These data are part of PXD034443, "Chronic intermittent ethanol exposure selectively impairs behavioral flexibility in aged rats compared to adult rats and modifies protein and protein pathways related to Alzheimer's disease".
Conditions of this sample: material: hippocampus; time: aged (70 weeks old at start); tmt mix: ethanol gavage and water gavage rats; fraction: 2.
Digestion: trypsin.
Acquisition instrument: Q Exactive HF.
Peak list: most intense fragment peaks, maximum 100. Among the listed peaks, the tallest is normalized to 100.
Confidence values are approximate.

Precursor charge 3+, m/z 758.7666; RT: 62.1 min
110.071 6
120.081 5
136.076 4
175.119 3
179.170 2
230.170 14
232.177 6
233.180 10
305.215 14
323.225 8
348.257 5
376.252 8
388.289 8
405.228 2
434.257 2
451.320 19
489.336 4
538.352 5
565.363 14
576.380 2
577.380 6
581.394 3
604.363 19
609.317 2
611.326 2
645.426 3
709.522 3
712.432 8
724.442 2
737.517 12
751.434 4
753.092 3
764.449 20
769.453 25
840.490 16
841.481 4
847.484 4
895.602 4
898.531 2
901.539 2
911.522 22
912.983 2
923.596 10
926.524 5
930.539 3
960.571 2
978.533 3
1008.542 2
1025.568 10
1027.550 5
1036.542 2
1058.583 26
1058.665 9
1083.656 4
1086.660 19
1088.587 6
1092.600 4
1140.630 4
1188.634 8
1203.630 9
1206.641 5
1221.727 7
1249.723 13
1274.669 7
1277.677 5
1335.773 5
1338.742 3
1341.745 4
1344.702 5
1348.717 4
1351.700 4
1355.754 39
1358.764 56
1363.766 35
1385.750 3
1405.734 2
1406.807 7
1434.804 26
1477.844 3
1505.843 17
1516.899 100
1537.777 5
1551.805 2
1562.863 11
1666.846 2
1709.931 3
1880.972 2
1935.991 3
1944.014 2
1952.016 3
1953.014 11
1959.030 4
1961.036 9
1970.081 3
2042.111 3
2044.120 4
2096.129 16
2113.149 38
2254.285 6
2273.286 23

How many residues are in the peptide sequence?
11 residues in total.

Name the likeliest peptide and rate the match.
- (tmtpro)-K(tmtpro)WYYNAAGFNK(tmtpro) (99%)

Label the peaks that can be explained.
m/z 120.081: immonium F
m/z 136.076: immonium Y
m/z 305.215: cleaved tag
m/z 451.320: y1
m/z 565.363: y2
m/z 709.522: a1
m/z 712.432: y3
m/z 737.517: b1
m/z 753.092: parent-NH3(3+)
m/z 769.453: y4
m/z 840.490: y5
m/z 895.602: a2
m/z 911.522: y6
m/z 923.596: b2
m/z 1008.542: y7-NH3
m/z 1025.568: y7
m/z 1058.665: a3
m/z 1086.660: b3
m/z 1188.634: y8
m/z 1221.727: a4
m/z 1249.723: b4
m/z 1335.773: a5
m/z 1351.700: y9
m/z 1363.766: b5
m/z 1406.807: a6
m/z 1434.804: b6
m/z 1477.844: a7
m/z 1505.843: b7
m/z 1537.777: y10
m/z 1562.863: b8
m/z 1709.931: b9

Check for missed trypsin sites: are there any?
Yes; the enzyme missed 1, after K1.